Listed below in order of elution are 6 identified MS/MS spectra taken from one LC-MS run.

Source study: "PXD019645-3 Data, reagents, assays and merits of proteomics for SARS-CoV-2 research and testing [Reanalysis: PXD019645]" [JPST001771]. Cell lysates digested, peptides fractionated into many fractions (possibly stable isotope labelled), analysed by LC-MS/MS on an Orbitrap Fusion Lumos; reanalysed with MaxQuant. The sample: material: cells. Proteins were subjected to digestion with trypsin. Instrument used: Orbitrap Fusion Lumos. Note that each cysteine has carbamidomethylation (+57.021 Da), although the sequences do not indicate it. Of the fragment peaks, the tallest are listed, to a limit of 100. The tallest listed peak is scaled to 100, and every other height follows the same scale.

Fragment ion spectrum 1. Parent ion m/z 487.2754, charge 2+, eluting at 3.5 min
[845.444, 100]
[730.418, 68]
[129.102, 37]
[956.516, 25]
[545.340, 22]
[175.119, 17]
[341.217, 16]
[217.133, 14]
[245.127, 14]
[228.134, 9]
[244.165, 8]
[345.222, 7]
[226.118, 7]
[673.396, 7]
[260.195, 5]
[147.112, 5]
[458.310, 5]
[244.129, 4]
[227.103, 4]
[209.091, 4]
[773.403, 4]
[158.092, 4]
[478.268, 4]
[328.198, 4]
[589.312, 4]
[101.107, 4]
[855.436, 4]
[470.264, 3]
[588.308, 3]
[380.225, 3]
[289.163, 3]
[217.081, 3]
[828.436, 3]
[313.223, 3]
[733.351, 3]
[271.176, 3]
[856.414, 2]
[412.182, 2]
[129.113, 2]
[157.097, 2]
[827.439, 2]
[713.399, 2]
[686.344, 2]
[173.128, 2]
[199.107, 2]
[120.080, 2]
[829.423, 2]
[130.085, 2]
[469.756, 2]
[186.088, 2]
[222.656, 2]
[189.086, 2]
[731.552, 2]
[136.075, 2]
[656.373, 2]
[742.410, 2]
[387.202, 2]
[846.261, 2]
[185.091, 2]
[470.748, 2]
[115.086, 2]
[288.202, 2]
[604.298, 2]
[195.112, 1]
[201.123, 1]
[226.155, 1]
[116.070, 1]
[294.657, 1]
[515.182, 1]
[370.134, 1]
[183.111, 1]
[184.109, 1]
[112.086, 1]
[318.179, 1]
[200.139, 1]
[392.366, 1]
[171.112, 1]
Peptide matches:
- KDGQSLGIR: 0.99
Elemental formula: C40H72N14O14 | Bonds covered: 8 of 8 | Observed mass: 972.536 Da | Residues the ladder does not order: none
Assignments:
a1: 101.107
Imm-R-NH3: 112.086
Imm-R: 129.113
y1-NH3: 158.092
int. LG: 171.112
int. SL-CO: 173.128
y1: 175.119
int. SL-H2O: 183.111
int. GQ: 186.088
int. SL: 201.123
b2-H2O: 226.118
b2-NH3: 227.103
b2: 244.129
y2-NH3: 271.176
y2: 288.202
y3-NH3: 328.198
y3: 345.222
b4-NH3: 412.182
y4: 458.310
precursor-H2O(2+): 478.268
y5: 545.340
y6-NH3: 656.373
y6: 673.396
b7: 686.344
y7-NH3: 713.399
y7: 730.418
y8-H2O: 827.439
y8: 845.444

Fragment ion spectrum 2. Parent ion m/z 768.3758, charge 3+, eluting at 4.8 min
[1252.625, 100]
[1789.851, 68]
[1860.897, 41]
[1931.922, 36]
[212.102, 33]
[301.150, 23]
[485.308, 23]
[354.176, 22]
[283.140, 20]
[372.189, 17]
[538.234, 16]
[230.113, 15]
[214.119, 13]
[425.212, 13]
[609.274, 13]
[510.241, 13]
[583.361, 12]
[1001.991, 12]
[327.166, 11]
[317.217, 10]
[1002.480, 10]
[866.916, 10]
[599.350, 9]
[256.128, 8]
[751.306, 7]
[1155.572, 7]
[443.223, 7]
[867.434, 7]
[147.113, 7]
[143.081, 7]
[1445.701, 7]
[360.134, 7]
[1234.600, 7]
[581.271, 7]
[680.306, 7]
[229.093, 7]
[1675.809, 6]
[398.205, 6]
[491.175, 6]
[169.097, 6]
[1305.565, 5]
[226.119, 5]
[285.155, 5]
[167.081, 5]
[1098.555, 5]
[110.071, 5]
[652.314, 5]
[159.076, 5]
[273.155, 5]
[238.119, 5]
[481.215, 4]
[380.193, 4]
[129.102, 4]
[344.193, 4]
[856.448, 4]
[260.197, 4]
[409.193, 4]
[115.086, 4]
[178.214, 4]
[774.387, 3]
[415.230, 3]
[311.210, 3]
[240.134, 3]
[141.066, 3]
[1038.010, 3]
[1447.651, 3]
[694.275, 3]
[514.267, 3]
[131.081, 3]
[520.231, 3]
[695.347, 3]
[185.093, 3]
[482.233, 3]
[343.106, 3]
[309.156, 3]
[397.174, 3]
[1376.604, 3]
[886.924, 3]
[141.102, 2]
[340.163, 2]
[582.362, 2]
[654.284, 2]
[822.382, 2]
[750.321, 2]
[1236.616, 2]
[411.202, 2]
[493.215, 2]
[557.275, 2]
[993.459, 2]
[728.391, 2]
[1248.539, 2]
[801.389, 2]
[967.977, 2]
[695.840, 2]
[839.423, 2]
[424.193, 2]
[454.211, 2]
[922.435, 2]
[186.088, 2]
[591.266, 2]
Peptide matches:
- ASAAAAAGGGATGHPGGGQGAENPAGLK: 0.99
Elemental formula: C94H151N33O35 | Bonds covered: 20 of 27 | Observed mass: 2302.106 Da | Residues the ladder does not order: A1-S2, G10-A11, T12-G13, G17-Q19, G20-A21, P24-A25
Assignments:
Imm-H: 110.071
int. AA-CO: 115.086
y1-H2O: 129.102
a2: 131.081
b2-H2O: 141.066
int. PA-CO: 141.102
int. AA: 143.081
y1: 147.113
b2: 159.076
int. PA: 169.097
int. GQ: 186.088
b3-H2O: 212.102
int. AAA: 214.119
int. PAG: 226.119
b3: 230.113
y2: 260.197
a4: 273.155
b4-H2O: 283.140
int. AAAA: 285.155
b4: 301.150
y3: 317.217
int. NPAG: 340.163
a5: 344.193
b5-H2O: 354.176
b5: 372.189
a6: 415.230
b6-H2O: 425.212
b6: 443.223
y5: 485.308
b7: 514.267
y6: 599.350
y15(2+): 695.347
y7: 728.391
y17(2+): 774.387
y18-NH3(2+): 801.389
y9-NH3: 839.423
y9: 856.448
y20(2+): 866.916
y21-NH3(2+): 886.924
y22-NH3(2+): 922.435
y24-NH3(2+): 993.459
y24(2+): 1001.991
y12: 1098.555
y13: 1155.572
y14-H2O: 1234.600
y14: 1252.625
b19: 1447.651
y19: 1675.809
y21: 1789.851
y22: 1860.897
y23: 1931.922

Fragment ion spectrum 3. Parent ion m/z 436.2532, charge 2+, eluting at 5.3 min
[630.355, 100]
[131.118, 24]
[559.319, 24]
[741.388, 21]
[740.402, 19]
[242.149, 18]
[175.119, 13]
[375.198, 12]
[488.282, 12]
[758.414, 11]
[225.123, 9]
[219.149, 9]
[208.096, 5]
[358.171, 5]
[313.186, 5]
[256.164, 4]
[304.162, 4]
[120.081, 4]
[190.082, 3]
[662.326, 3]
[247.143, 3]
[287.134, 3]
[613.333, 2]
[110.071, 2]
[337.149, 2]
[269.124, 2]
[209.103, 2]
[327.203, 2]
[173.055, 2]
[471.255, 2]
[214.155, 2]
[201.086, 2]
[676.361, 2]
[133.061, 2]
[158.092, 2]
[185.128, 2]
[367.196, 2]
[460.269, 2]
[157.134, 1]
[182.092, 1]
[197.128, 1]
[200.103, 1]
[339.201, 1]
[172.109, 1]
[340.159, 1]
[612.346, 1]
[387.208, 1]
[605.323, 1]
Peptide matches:
- LQAALAER: 0.99
Elemental formula: C37H66N12O12 | Bonds covered: 7 of 7 | Observed mass: 870.492 Da | Residues the ladder does not order: none
Assignments:
int. AL-CO: 157.134
y1-NH3: 158.092
int. QA-CO: 172.109
y1: 175.119
int. AL: 185.128
int. QA: 200.103
int. AE: 201.086
a2: 214.155
b2-NH3: 225.123
b2: 242.149
int. AAL: 256.164
y2-NH3: 287.134
y2: 304.162
b3: 313.186
int. AALA: 327.203
y3-NH3: 358.171
b4-NH3: 367.196
y3: 375.198
y4-NH3: 471.255
y4: 488.282
y5: 559.319
y6-H2O: 612.346
y6-NH3: 613.333
y6: 630.355
y7-H2O: 740.402
y7-NH3: 741.388
y7: 758.414

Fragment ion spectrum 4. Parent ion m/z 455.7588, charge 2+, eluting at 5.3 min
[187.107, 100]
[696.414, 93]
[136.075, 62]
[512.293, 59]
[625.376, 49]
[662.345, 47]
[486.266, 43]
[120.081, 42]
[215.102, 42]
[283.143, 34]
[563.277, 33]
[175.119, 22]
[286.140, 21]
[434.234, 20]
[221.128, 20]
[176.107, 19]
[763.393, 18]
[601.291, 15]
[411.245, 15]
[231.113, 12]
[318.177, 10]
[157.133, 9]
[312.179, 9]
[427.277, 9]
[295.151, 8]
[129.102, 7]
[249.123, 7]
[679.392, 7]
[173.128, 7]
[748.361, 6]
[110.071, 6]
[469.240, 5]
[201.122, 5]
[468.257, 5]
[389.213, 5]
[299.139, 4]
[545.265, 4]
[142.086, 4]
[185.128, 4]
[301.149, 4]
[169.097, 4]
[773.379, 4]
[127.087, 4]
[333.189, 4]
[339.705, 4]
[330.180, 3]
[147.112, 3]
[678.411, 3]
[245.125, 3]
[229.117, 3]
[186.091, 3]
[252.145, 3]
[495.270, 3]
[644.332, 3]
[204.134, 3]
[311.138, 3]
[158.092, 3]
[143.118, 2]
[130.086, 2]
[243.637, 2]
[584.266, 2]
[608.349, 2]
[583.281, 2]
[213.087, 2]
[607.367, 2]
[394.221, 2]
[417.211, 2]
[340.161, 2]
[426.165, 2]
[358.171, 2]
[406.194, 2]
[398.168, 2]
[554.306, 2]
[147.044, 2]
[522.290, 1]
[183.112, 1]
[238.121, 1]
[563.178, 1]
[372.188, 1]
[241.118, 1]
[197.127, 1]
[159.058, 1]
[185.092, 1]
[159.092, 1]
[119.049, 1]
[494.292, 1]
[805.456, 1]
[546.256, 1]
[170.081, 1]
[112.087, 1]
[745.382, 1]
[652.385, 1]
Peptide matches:
- DVALTVHR: 0.99
Elemental formula: C39H67N13O12 | Bonds covered: 6 of 7 | Observed mass: 909.503 Da | Residues the ladder does not order: D1-V2
Assignments:
Imm-H: 110.071
Imm-R-NH3: 112.087
int. AL-CO: 157.133
y1-NH3: 158.092
int. TV-CO: 173.128
y1: 175.119
int. TV-H2O: 183.112
int. AL: 185.128
a2: 187.107
int. TV: 201.122
b2: 215.102
b3: 286.140
y2-NH3: 295.151
y2: 312.179
y6-H2O(2+): 339.705
y3-NH3: 394.221
y3: 411.245
y4-NH3: 495.270
y4: 512.293
y5-H2O: 607.367
y5-NH3: 608.349
y5: 625.376
y6-NH3: 679.392
y6: 696.414

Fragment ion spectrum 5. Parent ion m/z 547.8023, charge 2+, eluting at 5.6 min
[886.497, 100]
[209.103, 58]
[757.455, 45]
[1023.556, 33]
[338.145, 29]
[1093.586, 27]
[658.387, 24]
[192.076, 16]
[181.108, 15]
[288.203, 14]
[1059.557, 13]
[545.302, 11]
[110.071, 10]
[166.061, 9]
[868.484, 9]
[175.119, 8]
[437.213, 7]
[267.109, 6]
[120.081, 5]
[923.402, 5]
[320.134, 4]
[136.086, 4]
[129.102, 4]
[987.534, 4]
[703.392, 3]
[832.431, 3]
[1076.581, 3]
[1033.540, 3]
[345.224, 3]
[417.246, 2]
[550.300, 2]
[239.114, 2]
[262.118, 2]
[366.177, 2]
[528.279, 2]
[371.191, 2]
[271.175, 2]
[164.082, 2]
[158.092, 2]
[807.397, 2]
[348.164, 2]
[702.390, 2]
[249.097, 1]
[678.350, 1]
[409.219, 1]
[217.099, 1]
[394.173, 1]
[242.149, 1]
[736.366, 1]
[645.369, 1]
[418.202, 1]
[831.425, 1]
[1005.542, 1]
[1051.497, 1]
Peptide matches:
- AHEVLQELR: 0.99
Elemental formula: C47H79N15O15 | Bonds covered: 8 of 8 | Observed mass: 1093.590 Da | Residues the ladder does not order: none
Assignments:
Imm-H: 110.071
y1-NH3: 158.092
y1: 175.119
a2: 181.108
b2: 209.103
int. HE-CO: 239.114
int. LQ: 242.149
int. HE-H2O: 249.097
int. HE: 267.109
y2-NH3: 271.175
y2: 288.203
b3-H2O: 320.134
b3: 338.145
int. HEV-H2O: 348.164
int. HEV: 366.177
int. LQE: 371.191
a4: 409.219
y3: 417.246
b4: 437.213
y4-NH3: 528.279
y4: 545.302
b5: 550.300
y5: 658.387
b6: 678.350
y6: 757.455
b7: 807.397
y7-H2O: 868.484
y7: 886.497
y8-H2O: 1005.542
y8: 1023.556
Probably mixed in: FNEGVSNAVR, 2+, precursor 546.77. Ions: b2 262.118, y3 345.224, y6 645.369, y7 702.390, y8 831.425

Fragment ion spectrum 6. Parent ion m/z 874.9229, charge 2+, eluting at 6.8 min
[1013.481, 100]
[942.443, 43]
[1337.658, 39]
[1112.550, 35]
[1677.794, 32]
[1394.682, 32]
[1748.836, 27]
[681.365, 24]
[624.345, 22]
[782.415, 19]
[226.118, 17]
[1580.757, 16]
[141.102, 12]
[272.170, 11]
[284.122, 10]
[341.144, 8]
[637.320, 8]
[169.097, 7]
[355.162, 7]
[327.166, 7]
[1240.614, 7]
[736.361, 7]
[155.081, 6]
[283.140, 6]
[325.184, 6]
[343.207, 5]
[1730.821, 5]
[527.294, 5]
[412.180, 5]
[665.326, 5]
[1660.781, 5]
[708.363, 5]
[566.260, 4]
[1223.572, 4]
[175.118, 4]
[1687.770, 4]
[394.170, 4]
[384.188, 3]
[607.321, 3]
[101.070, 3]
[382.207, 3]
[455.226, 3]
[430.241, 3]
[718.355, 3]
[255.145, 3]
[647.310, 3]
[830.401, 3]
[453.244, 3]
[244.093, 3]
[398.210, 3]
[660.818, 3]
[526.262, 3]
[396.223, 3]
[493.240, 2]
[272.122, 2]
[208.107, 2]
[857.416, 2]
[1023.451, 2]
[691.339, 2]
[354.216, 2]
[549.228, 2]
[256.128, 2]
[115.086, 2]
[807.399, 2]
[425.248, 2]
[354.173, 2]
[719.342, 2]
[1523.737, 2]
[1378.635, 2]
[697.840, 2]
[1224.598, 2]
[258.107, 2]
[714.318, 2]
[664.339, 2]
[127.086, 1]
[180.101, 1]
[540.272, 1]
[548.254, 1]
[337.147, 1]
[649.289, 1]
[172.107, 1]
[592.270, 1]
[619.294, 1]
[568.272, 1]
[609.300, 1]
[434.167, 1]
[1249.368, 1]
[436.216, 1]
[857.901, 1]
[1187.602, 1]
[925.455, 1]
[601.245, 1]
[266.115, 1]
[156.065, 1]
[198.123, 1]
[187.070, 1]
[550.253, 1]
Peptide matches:
- APGEGPQVACTGPPSAPR: 0.99
Elemental formula: C73H117N23O25S | Bonds covered: 17 of 17 | Observed mass: 1747.831 Da | Residues the ladder does not order: none
Assignments:
Imm-Q: 101.070
int. PG-CO: 127.086
a2: 141.102
int. PG: 155.081
b2: 169.097
y1: 175.118
int. GE: 187.070
a3: 198.123
b3-H2O: 208.107
b3: 226.118
int. GEG: 244.093
y2-NH3: 255.145
int. TGP: 256.128
int. PGE-H2O: 266.115
y2: 272.170
int. GPQ: 283.140
int. PGE: 284.122
int. PQV: 325.184
a4: 327.166
b4-H2O: 337.147
int. PGEG: 341.144
y3: 343.207
b4: 355.162
int. GPQV: 382.207
a5: 384.188
b5-H2O: 394.170
int. PQVA: 396.223
b5: 412.180
y4: 430.241
y5: 527.294
int. PGEGPQ: 566.260
y6-NH3: 607.321
y6: 624.345
y13-NH3(2+): 660.818
y7-NH3: 664.339
y7: 681.365
y14(2+): 697.840
a8: 708.363
b8-H2O: 718.355
b8-NH3: 719.342
b8: 736.361
y8: 782.415
b9: 807.399
y17-H2O(2+): 830.401
y9: 942.443
y10: 1013.481
y11: 1112.550
y12-NH3: 1223.572
y12: 1240.614
y13: 1337.658
y14: 1394.682
y15: 1523.737
y16: 1580.757
y17-NH3: 1660.781
y17: 1677.794
precursor: 1748.836